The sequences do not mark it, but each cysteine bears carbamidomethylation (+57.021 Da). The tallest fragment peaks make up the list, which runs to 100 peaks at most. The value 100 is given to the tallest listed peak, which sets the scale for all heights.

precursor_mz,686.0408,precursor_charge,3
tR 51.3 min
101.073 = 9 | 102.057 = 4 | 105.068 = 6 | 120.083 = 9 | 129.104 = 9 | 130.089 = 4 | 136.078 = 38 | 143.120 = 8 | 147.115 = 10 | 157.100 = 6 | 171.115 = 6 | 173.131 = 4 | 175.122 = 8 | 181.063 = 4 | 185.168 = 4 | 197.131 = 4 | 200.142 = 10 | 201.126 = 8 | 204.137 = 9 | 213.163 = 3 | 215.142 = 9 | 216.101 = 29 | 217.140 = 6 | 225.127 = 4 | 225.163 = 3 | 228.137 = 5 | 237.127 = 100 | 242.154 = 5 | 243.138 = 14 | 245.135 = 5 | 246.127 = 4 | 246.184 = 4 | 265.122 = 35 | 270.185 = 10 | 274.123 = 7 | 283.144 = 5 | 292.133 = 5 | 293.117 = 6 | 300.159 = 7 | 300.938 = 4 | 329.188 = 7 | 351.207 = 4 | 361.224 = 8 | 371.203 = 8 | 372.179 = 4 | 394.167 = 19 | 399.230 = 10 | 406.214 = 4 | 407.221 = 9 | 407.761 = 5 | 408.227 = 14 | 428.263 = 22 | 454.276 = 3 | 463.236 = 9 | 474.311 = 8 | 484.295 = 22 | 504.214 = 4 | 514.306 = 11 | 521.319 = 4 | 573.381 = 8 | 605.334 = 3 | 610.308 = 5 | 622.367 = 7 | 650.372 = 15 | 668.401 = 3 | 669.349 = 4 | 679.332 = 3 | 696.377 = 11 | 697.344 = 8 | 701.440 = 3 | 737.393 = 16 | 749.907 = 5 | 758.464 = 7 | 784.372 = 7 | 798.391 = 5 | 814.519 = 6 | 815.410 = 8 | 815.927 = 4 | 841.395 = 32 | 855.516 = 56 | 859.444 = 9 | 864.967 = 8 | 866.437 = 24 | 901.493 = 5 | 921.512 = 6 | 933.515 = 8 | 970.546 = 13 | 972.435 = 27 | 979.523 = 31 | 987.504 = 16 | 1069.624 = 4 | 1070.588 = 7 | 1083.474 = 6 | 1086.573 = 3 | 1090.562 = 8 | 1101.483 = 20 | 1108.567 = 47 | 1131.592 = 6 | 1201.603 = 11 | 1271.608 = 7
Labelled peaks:
- 855.516: y(8)
- 136.078: immonium Y
- 484.295: b(4)
- 428.263: y(8)(2+)
- 987.504: b(8)
- 970.546: y(9)
- 1201.603: b(10)
- 696.377: b(6)
- 101.073: immonium Q
- 859.444: b(7)
- 120.083: b(2)-NH3(2+)
- 175.122: y(1)
- 474.311: y(4)
- 361.224: y(3)
- 573.381: y(5)
- 758.464: y(7)
- 283.144: internal PGQ
- 504.214: internal PS[Formyl]YQ
- 1069.624: y(10)
- 701.440: y(6)
- 1086.573: b(9)
Match: RVDIPS[Formyl]YQVDPGQVISVR
ID confidence: 85%
PTMs: formylation on S6
Calculated monoisotopic mass: 2055.0749 Da
Precursor mass error: +12.5 ppm
Intensity explained: 25%
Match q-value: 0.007
From protein: Small ribosomal subunit protein uS4 (rpsD, A0A1D2KMZ7)
Position in protein: 125-142
Organism: Brochothrix thermosphacta
Measured neutral mass: 2055.101 Da
Order taken from the database: R1-I4, P5-S6, S16-V17

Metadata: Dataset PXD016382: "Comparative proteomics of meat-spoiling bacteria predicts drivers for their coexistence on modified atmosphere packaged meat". Experimental condition: material: bacterial cells; medium: meat simulation medium; time: exponential growth phase. Peptides were produced with trypsin as the protease. MS2 spectra: HCD, acquired on Q Exactive HF-X.